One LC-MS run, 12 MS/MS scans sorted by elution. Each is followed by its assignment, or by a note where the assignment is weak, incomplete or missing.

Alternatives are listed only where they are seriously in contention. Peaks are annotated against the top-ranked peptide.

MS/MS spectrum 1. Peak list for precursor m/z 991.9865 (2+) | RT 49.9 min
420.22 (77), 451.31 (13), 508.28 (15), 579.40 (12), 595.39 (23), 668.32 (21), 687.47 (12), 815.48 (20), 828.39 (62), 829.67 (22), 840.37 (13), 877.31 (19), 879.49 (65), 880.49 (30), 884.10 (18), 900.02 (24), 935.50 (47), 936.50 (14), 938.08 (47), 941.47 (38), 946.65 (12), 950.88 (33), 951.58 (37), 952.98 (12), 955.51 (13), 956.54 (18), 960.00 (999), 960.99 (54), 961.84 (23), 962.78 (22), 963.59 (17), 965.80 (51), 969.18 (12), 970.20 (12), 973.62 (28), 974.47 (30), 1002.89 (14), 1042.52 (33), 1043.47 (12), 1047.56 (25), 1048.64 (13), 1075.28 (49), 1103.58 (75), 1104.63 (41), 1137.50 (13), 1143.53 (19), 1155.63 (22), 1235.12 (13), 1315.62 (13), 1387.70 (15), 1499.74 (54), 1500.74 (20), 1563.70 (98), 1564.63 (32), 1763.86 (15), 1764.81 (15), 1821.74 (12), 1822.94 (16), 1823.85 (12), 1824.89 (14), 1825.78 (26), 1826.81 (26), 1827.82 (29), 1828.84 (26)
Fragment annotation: 451.31 -> y1 | 508.28 -> y2 | 668.32 -> y3 | 828.39 -> y4 | 1563.70 -> y10 | 420.22 -> b1 | 1155.63 -> b7 | 1315.62 -> b8 | 1137.50 -> b7-H2O | 1564.63 -> y10 13C
Sequence: [+304.2071]-N[+0.9840]C[+57.0215]M[+15.9949]LTTIC[+57.0215]C[+57.0215]GK[+304.2071] [90%]
Molecular formula: C68[13C]14H141N17[15N]4O26S4
Share of listed intensity explained: 13%

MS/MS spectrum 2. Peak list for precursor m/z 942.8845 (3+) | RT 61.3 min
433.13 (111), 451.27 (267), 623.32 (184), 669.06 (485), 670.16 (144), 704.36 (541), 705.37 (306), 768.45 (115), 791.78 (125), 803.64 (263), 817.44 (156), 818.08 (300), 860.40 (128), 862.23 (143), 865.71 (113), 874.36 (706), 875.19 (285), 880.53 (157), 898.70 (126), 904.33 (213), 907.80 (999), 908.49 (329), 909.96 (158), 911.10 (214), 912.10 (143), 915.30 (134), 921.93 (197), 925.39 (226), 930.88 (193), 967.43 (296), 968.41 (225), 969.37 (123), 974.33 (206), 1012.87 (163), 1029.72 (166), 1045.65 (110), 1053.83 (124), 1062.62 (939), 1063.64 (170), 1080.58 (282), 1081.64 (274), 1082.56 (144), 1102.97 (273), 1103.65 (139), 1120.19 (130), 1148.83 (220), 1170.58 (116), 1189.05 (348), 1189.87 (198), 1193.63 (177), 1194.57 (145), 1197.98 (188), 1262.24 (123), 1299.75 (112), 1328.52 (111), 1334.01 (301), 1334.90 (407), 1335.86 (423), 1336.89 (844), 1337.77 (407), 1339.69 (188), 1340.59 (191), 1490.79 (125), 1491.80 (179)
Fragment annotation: 451.27 -> y1 | 623.32 -> y3 | 880.53 -> y5 | 967.43 -> y6 | 1080.58 -> y7 | 1193.63 -> y8 | 1490.79 -> y11 | 1012.87 -> y13++ | 1062.62 -> y14++ | 1197.98 -> y17++ | 704.36 -> b4 | 1336.89 -> b7 | 669.06 -> b7++ | 768.45 -> b9++ | 817.44 -> b10++ | 874.36 -> b11++ | 930.88 -> b12++ | 974.33 -> b13++ | 1102.97 -> b15++ | 1189.05 -> b17++ | 705.37 -> b4 13C | 968.41 -> y6 13C | 1194.57 -> y8 13C | 1337.77 -> b7 13C
Sequence: [+304.2071]-QVGN[+0.9840]VTK[+304.2071]PTVIISQEGDK[+304.2071] [95%]
Molecular formula: C106[13C]21H215N25[15N]6O39
Share of listed intensity explained: 48%

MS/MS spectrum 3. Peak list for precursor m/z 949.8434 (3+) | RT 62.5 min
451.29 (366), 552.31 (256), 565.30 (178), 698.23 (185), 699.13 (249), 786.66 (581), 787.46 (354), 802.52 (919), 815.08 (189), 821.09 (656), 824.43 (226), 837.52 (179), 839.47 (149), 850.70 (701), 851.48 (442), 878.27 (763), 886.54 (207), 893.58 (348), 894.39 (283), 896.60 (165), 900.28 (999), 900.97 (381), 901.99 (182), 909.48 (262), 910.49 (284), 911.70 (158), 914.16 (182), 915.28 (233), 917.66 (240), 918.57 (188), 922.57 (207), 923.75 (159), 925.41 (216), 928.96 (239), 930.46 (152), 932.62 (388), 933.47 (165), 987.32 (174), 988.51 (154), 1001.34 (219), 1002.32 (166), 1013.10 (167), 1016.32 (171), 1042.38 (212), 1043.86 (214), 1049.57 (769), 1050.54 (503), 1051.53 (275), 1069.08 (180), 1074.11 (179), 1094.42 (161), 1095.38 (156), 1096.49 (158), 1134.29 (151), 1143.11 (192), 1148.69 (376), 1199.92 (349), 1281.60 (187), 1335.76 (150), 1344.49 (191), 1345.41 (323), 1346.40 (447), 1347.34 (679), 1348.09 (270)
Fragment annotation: 451.29 -> y1 | 552.31 -> y2 | 851.48 -> y5 | 1049.57 -> y7 | 1148.69 -> y8 | 1043.86 -> y17++ | 909.48 -> b6 | 786.66 -> b12++ | 815.08 -> b13++ | 850.70 -> b14++ | 900.28 -> b15++ | 917.66 -> y15-H2O++ | 1050.54 -> y7 13C
Sequence: [+304.2071]-SANQGFSVQGQYGAVTPAEVTK[+304.2071] [90%]
Molecular formula: C113[13C]14H201N29[15N]4O40
Share of listed intensity explained: 31%
Termini: one end was not made by the enzyme

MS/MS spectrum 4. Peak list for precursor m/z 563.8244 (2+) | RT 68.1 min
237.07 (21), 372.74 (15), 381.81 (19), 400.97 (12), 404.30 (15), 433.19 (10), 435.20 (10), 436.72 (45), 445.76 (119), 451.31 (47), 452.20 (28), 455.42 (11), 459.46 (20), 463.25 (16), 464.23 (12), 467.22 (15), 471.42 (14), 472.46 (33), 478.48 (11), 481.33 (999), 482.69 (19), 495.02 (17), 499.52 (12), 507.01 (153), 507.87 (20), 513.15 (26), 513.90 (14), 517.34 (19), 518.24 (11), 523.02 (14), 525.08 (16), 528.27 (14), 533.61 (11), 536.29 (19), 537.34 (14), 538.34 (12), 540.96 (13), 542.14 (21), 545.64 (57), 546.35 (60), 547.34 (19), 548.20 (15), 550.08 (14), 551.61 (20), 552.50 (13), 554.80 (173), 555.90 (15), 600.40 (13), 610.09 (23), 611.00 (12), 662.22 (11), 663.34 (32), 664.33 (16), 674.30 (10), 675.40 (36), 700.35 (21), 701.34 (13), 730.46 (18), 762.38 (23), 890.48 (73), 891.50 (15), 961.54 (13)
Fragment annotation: 237.07 -> y2 | 675.40 -> b4 | 762.38 -> b5 | 890.48 -> b6 | 554.80 -> precursor-H2O++ | 891.50 -> b6 13C
Sequence: [+304.2071]-VLSASQAF [90%]
Molecular formula: C45[13C]7H84N10[15N]2O15
Share of listed intensity explained: 13%
Termini: one end was not made by the enzyme

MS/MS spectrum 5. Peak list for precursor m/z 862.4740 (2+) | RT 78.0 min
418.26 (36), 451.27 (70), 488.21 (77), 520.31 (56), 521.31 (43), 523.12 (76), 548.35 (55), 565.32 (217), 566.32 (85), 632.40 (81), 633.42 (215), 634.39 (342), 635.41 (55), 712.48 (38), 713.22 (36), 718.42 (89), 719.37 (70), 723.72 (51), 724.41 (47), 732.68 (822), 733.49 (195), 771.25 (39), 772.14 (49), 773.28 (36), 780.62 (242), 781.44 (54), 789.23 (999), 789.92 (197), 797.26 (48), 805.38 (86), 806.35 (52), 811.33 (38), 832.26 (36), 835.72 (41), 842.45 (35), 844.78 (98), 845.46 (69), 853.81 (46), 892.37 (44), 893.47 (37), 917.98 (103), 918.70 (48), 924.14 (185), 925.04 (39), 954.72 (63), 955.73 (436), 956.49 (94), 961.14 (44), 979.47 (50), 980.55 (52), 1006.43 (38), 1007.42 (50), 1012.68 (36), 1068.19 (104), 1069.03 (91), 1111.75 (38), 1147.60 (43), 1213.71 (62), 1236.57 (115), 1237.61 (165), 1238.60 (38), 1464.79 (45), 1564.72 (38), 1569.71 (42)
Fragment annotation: 488.21 -> y4 | 832.26 -> y8 | 1006.43 -> y10 | 418.26 -> b1 | 718.42 -> b4 | 805.38 -> b5 | 892.37 -> b6 | 979.47 -> b7 | 1236.57 -> b10 | 806.35 -> b5 13C
Sequence: [+304.2071]-LSNVSSSGSINLLE [75%]; something else [25%]

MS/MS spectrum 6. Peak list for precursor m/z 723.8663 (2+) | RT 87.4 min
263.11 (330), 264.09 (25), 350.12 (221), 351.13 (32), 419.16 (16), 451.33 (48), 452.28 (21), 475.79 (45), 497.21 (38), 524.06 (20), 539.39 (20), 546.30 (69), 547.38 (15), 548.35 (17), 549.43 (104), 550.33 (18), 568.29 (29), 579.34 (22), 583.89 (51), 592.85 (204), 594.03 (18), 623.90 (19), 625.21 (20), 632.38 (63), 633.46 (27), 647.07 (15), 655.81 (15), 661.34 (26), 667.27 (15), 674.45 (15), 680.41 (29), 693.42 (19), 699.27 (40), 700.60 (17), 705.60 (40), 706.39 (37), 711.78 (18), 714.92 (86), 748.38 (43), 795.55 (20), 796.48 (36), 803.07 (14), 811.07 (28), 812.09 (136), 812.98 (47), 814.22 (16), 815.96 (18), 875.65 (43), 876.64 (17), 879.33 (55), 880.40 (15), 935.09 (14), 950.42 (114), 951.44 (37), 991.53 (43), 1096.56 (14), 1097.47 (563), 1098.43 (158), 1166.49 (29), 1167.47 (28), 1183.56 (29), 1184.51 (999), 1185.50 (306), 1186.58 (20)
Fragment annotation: 263.11 -> y2 | 350.12 -> y3 | 497.21 -> y4 | 568.29 -> y5 | 699.27 -> y6 | 748.38 -> b4 | 879.33 -> b5 | 950.42 -> b6 | 1097.47 -> b7 | 1184.51 -> b8 | 1166.49 -> b8-H2O | 714.92 -> precursor-H2O++ | 351.13 -> y3 13C | 880.40 -> b5 13C | 951.44 -> b6 13C | 1098.43 -> b7 13C | 1185.50 -> b8 13C
Sequence: [+304.2071]-VETNMAFSPF [99%]
Molecular formula: C60[13C]7H100N12[15N]2O19S
Share of listed intensity explained: 66%
Termini: one end was not made by the enzyme

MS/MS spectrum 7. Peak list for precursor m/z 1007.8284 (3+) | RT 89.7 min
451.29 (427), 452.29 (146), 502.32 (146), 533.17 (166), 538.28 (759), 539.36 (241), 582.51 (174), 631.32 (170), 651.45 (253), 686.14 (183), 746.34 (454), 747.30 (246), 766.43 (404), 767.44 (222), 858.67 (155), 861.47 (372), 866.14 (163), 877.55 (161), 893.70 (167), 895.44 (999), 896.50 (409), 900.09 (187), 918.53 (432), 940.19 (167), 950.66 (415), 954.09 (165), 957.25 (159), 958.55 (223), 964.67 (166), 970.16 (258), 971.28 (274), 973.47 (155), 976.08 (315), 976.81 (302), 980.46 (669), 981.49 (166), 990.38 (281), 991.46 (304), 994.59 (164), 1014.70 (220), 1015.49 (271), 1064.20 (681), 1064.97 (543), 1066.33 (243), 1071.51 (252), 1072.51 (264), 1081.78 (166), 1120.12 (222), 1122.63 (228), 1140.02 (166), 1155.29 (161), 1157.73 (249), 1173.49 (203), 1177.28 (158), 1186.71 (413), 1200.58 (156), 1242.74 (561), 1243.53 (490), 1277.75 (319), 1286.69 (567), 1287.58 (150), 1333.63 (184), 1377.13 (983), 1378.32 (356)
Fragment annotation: 451.29 -> y1 | 538.28 -> y2 | 651.45 -> y3 | 766.43 -> y4 | 895.44 -> y5 | 994.59 -> y6 | 1122.63 -> y8 | 686.14 -> y10++ | 976.08 -> y15++ | 1277.75 -> y19++ | 631.32 -> b2 | 746.34 -> b3 | 1071.51 -> b5 | 900.09 -> b11++ | 950.66 -> b12++ | 1014.70 -> b14++ | 1064.20 -> b15++ | 1242.74 -> b18++ | 452.29 -> y1 13C | 539.36 -> y2 13C | 747.30 -> b3 13C | 767.44 -> y4 13C | 896.50 -> y5 13C
Sequence: [+304.2071]-YYDPK[+100.0160]TC[+57.0215]GFDFTGAVEDISK[+304.2071] [85%]; something else [15%]
Molecular formula: C124[13C]14H203N25[15N]4O44S
Share of listed intensity explained: 42%

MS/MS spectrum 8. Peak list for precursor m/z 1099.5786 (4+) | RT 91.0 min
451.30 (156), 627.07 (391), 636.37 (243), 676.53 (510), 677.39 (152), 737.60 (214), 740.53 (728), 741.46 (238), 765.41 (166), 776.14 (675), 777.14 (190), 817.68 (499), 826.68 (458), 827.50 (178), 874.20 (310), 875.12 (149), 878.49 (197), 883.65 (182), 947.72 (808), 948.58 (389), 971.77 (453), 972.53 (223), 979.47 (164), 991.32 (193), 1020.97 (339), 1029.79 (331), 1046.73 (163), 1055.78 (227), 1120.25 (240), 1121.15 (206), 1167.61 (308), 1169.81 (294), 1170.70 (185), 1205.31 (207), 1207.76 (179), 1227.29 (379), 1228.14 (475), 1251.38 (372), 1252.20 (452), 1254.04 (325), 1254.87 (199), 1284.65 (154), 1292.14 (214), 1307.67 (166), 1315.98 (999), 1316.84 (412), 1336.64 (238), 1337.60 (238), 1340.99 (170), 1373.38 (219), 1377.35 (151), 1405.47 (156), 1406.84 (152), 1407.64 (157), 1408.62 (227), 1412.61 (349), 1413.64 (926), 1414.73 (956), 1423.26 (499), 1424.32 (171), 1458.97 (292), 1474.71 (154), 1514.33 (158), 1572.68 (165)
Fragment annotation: 451.30 -> y1 | 636.37 -> y3 | 765.41 -> y4 | 878.49 -> y5 | 979.47 -> y6 | 1336.64 -> y9 | 971.77 -> y15++ | 1207.76 -> y19++ | 1251.38 -> y20++ | 1315.98 -> y21++ | 627.07 -> b5++ | 676.53 -> b6++ | 740.53 -> b7++ | 776.14 -> b8++ | 826.68 -> b9++ | 947.72 -> b11++ | 991.32 -> b12++ | 1055.78 -> b13++ | 1120.25 -> b14++ | 1169.81 -> b15++ | 1227.29 -> b16++ | 1340.99 -> b18++ | 1254.04 -> b28+++ | 737.60 -> b1 or y10++ | 1337.60 -> y9 13C
Sequence: [+304.2071]-K[+304.2071]EEQEVQATLESEEVDLNAGLHGNWTLENAK[+304.2071] at M+1 [35%]; [+304.2071]-K[+304.2071]EEQEVQATLESEEVDLNAGLHGN[+0.9840]WTLENAK[+304.2071] [30%]; [+304.2071]-K[+304.2071]EEQEVQATLESEEVDLN[+0.9840]AGLHGNWTLENAK[+304.2071] [20%]; something else [15%]

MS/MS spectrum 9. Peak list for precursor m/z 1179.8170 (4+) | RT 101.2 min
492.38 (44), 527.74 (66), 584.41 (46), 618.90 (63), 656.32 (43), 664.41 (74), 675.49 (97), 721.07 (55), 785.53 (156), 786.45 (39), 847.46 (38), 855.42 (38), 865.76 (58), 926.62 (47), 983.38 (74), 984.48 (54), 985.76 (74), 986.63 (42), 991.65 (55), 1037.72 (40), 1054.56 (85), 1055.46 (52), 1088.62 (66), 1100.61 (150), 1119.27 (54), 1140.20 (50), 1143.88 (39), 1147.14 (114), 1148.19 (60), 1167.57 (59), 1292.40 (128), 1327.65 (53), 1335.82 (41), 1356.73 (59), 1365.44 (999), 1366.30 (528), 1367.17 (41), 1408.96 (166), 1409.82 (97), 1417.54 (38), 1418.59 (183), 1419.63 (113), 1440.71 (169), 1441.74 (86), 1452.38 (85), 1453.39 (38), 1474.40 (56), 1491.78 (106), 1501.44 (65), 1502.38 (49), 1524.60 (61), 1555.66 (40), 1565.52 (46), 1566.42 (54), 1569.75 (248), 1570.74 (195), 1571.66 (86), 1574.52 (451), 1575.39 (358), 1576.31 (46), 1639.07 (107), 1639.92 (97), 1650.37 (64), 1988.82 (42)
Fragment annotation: 847.46 -> y8 | 1418.59 -> y14 | 1147.14 -> y19++ | 1365.44 -> y23++ | 1408.96 -> y24++ | 1452.38 -> y25++ | 1574.52 -> y27++ | 1639.07 -> y28++ | 983.38 -> b6 | 1054.56 -> b7 | 1167.57 -> b8 | 1327.65 -> b9 | 1440.71 -> b10 | 1569.75 -> b11 | 785.53 -> b11++ | 984.48 -> b6 13C | 1055.46 -> b7 13C | 1419.63 -> y14 13C | 1441.74 -> b10 13C | 1570.74 -> b11 13C
Sequence: [+304.2071]-ADDTFEALC[+57.0215]IEPFSSPPELPDVMK[+304.2071]PQDSGSSAN[+0.9840]EQAVQ [60%]; [+304.2071]-ADDTFEALC[+57.0215]IEPFSSPPELPDVMK[+304.2071]PQDSGSSANEQ[+0.9840]AVQ [10%]; [+304.2071]-ADDTFEALC[+57.0215]IEPFSSPPELPDVMK[+304.2071]PQDSGSSANEQAVQ[+0.9840] [10%]; something else [20%]

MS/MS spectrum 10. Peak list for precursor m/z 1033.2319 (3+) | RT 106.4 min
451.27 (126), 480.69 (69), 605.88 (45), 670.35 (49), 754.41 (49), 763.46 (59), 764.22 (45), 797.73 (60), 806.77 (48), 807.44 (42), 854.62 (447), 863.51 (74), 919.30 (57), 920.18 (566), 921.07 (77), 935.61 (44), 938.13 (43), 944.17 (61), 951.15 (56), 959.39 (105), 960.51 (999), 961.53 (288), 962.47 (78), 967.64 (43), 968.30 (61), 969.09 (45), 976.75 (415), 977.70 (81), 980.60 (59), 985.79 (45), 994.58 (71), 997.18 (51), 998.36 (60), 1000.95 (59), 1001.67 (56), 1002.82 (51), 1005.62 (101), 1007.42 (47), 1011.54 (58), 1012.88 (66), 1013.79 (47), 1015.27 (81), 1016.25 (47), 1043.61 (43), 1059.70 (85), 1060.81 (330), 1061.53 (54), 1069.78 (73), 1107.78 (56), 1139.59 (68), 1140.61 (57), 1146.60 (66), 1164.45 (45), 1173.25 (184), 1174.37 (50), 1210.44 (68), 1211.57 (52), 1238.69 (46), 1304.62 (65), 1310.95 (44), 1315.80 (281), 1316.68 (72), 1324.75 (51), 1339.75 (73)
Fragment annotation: 451.27 -> y1 | 960.51 -> y6 | 1059.70 -> y7 | 1146.60 -> y8 | 1139.59 -> b8 | 1339.75 -> b10 | 920.18 -> b15++ | 976.75 -> b16++ | 854.62 -> b14-H2O++ | 1060.81 -> b18-H2O++ | 961.53 -> y6 13C | 1140.61 -> b8 13C
Sequence: [+304.2071]-SGSYEVIVAEGESLLLSVPPGEEK[+304.2071] [90%]
Molecular formula: C126[13C]14H227N27[15N]4O46
Share of listed intensity explained: 51%
Termini: one end was not made by the enzyme

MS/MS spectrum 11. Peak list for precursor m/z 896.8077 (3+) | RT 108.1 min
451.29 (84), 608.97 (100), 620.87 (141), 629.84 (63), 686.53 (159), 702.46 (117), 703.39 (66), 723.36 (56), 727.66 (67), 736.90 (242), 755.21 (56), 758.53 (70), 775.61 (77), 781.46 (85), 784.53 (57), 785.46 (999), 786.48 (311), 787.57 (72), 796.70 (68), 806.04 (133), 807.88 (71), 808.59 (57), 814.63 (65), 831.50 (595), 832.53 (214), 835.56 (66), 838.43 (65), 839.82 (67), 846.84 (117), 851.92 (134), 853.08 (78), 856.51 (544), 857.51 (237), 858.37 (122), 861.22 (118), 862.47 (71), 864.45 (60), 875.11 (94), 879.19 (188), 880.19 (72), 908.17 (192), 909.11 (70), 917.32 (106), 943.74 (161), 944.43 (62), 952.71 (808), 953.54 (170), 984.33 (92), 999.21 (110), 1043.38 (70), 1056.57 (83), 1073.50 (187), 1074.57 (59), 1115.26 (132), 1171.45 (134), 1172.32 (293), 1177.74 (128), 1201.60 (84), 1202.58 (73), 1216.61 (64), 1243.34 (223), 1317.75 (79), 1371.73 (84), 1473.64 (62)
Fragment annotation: 785.46 -> y7 | 856.51 -> y8 | 1056.57 -> y10 | 1216.61 -> y11 | 1317.75 -> y12 | 702.46 -> b4 | 831.50 -> b5 | 1201.60 -> b9 | 1371.73 -> b11 | 686.53 -> b11++ | 736.90 -> b12++ | 917.32 -> b15++ | 952.71 -> b16++ | 1115.26 -> b19++ | 1171.45 -> b20++ | 838.43 -> y8-H2O | 807.88 -> b13-H2O++ | 908.17 -> b15-H2O++ | 943.74 -> b16-H2O++ | 703.39 -> b4 13C | 786.48 -> y7 13C | 832.53 -> b5 13C | 857.51 -> y8 13C | 1202.58 -> b9 13C
Sequence: [+304.2071]-ALNVEPDGTGLTC[+57.0215]SLAPN[+0.9840]IISQL [85%]; something else [15%]
Molecular formula: C110[13C]7H195N27[15N]2O40S
Share of listed intensity explained: 59%

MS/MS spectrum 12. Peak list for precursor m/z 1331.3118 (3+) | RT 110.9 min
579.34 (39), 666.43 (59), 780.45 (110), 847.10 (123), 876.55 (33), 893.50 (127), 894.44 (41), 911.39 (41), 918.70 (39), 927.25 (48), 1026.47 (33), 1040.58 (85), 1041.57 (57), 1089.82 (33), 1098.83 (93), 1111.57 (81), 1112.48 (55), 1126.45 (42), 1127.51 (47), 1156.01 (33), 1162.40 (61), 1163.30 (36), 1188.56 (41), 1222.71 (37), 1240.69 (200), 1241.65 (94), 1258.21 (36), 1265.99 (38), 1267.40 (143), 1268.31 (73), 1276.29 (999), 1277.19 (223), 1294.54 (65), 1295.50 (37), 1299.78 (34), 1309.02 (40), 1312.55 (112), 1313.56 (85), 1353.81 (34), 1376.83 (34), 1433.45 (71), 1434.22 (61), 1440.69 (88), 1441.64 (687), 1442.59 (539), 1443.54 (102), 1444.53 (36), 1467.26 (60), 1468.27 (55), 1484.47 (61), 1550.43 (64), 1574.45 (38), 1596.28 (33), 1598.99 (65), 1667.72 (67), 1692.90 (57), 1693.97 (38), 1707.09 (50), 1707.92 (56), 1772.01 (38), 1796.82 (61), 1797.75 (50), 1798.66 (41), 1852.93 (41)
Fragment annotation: 579.34 -> y2 | 666.43 -> y3 | 780.45 -> y4 | 893.50 -> y5 | 1040.58 -> y6 | 1111.57 -> y7 | 1240.69 -> y8 | 1353.81 -> y9 | 1692.90 -> y12 | 847.10 -> y12++ | 1852.93 -> y13 | 911.39 -> b6 | 1126.45 -> b8 | 1312.55 -> b9 | 1441.64 -> b10 | 1667.72 -> b12 | 1796.82 -> b13 | 1440.69 -> b22++ | 876.55 -> y5-NH3 | 1222.71 -> y8-H2O | 1294.54 -> b9-H2O | 1467.26 -> b23-H2O++ | 894.44 -> y5 13C | 1041.57 -> y6 13C | 1112.48 -> y7 13C | 1241.65 -> y8 13C | 1313.56 -> b9 13C | 1442.59 -> b10 13C | 1693.97 -> y12 13C | 1797.75 -> b13 13C
Sequence: [+304.2071]-GFTDADNTWEPEENLDC[+57.0215]PELIEAFLNSQK[+304.2071] at M+1 [45%]; [+304.2071]-GFTDADNTWEPEEN[+0.9840]LDC[+57.0215]PELIEAFLNSQK[+304.2071] [35%]; something else [20%]

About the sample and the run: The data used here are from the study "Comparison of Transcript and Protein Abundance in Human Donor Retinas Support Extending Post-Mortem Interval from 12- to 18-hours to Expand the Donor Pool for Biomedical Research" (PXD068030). Species of origin: Homo sapiens. The sample: material: retina (macular punch inferior to fovea); mixed in multiplex: post-mortem interval 12 h and 18 h, 7 donors; fraction: high pH fraction 25% acetonitrile. The protease here was trypsin. Instrument = Orbitrap Eclipse; fragmentation = CID. Fragments were measured at unit resolution, so match them within 0.5 m/z.